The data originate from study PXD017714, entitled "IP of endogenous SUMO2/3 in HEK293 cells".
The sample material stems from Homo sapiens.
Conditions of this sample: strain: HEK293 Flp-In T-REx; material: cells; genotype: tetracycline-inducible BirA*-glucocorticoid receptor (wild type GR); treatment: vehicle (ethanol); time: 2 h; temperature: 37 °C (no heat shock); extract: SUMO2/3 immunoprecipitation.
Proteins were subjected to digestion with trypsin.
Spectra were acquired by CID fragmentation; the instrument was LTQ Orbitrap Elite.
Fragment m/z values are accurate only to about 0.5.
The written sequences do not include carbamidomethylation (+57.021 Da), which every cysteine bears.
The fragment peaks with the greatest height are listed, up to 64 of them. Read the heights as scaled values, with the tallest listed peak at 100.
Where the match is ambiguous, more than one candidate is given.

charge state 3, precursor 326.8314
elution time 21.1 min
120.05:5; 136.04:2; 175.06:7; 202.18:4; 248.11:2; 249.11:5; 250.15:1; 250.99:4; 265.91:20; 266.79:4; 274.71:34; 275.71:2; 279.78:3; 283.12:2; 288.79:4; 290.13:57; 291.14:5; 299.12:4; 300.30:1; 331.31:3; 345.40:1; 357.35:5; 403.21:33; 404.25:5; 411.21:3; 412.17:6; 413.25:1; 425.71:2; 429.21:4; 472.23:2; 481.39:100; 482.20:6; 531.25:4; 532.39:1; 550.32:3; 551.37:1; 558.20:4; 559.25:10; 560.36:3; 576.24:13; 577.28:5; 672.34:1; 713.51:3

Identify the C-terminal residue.
The residue is arginine (R).

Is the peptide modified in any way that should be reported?
Negative.

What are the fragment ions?
y1 +R (175.06); y2 +D (290.13); y3 +I (403.21); y3²⁺ (202.18); y4 +F (550.32); y5²⁺ +Y (357.35); y6²⁺ +H (425.71); b3 +QHY (429.21); b4 +F (576.24); b4²⁺ (288.79); b2-NH3 (249.11); b3-H2O (411.21); b3-NH3 (412.17); b4-H2O (558.20); b4-NH3 (559.25); immonium F (120.05); immonium Y (136.04); y3 M+1 (404.25); b3-NH3 M+1 (413.25); y4 M+1 (551.37); b4-NH3 M+1 (560.36); b4 M+1 (577.28)

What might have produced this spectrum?
* QHYFIDR	0.99

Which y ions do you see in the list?
y1, y2, y3, y4, y5 and y6.

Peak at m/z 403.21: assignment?
The peak at m/z 403.21 belongs to y3, i.e. the last 3 residues (IDR), charge 1+.

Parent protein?
BTB/POZ domain-containing protein KCTD15 (KCTD15, Q96SI1), residues 99 to 105; the same sequence is also encoded elsewhere (other genes: 1).